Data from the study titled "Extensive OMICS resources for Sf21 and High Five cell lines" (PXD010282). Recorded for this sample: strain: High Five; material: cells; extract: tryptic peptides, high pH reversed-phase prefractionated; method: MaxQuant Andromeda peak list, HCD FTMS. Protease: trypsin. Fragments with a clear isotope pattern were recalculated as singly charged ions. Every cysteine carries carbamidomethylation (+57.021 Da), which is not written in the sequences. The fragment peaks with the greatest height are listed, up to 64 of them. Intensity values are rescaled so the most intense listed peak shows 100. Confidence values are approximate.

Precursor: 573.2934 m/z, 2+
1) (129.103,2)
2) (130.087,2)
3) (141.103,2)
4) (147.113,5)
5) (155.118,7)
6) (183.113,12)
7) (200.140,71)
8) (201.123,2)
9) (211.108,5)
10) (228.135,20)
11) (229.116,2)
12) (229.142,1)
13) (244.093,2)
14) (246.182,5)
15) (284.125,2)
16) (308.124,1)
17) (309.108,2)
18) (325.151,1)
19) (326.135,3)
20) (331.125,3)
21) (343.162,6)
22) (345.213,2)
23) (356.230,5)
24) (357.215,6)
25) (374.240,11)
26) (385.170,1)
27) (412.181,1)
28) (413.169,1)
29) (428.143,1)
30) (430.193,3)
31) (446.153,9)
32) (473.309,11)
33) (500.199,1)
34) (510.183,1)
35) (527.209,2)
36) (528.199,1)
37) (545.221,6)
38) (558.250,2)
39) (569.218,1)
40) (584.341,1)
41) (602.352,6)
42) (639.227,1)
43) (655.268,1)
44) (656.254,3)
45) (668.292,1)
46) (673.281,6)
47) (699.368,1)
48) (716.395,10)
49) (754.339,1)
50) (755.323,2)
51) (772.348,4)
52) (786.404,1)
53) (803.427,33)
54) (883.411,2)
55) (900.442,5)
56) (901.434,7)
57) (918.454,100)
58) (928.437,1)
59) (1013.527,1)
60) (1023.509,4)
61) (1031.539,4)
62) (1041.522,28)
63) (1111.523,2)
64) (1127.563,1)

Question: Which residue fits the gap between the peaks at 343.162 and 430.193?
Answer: Gap 87.031: serine (S), residue mass 87.032.

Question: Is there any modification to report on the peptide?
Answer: Nope.

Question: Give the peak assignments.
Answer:
y1 147.11
y2 246.18
y3 374.24
y4 473.31
y5 602.35
y6 716.40
y7 803.43
y8 918.45
y9 1031.54
b2 228.14
b3 343.16
b4 430.19
b6 673.28
b7 772.35
y1-H2O 129.10
y1-NH3 130.09
y3-H2O 356.23
y3-NH3 357.22
y5-H2O 584.34
y6-NH3 699.37
y7-NH3 786.40
y8-H2O 900.44
y8-NH3 901.43
y9-H2O 1013.53
b2-NH3 211.11
b3-H2O 325.15
b3-NH3 326.14
b4-H2O 412.18
b4-NH3 413.17
b5-NH3 527.21
b6-H2O 655.27
b6-NH3 656.25
b7-H2O 754.34
b7-NH3 755.32
a2 200.14
int(LD-CO) 201.12
int(LD) 229.12
int(NE) 244.09
int(SNE) 331.13
int(DSNE) 446.15

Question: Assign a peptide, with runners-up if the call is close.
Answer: NLDSNEVQVK (prob. 99%)

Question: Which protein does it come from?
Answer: Uridine 5'-monophosphate synthase (LOC113492106, A0A7E5VAA5, Trichoplusia ni), residues 160 to 169.

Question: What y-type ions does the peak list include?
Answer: y1, y2, y3, y4, y5, y6, y7, y8 and y9.

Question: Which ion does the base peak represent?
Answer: m/z 918.454 = y8; the last 8 residues (DSNEVQVK), charge 1+.